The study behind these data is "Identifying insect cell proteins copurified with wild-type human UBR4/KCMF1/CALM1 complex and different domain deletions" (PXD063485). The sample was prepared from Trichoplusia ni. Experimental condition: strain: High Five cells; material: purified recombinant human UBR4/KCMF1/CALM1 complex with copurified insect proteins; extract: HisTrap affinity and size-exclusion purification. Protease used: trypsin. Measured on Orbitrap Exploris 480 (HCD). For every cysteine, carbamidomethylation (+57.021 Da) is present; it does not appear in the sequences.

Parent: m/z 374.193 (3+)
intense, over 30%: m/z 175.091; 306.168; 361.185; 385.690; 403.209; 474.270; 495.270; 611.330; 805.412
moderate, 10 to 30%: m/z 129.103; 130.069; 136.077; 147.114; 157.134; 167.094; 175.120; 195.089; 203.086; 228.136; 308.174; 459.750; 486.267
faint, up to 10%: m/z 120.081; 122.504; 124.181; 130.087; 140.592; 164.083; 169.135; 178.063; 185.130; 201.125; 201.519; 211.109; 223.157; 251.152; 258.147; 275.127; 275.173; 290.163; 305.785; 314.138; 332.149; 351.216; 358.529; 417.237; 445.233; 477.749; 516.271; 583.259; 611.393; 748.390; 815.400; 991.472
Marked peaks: 157.134 = int(AI-CO), 167.094 = int(GH-CO), 175.091 = a2, 175.120 = y1, 185.130 = int(AI), 195.089 = int(GH), 203.086 = b2, 223.157 = int(HI-CO), 251.152 = int(HI), 275.127 = int(HH), 306.168 = y5 2+, 308.174 = int(IGH), 332.149 = int(GHH), 361.185 = y3, 403.209 = y7 2+, 445.233 = int(IGHH), 459.750 = y8 2+, 474.270 = y4, 486.267 = y9-H2O 2+, 495.270 = y9 2+, 611.330 = y5, 748.390 = y6, 805.412 = y7
Likeliest peptide: MAIGHHIGER (confidence 99%)
Monoisotopic mass: 1119.5607 Da
Protein: Myeloid leukemia factor isoform X1 (LOC113497354, A0A7E5VWI1)
Neutral mass: 1119.557 Da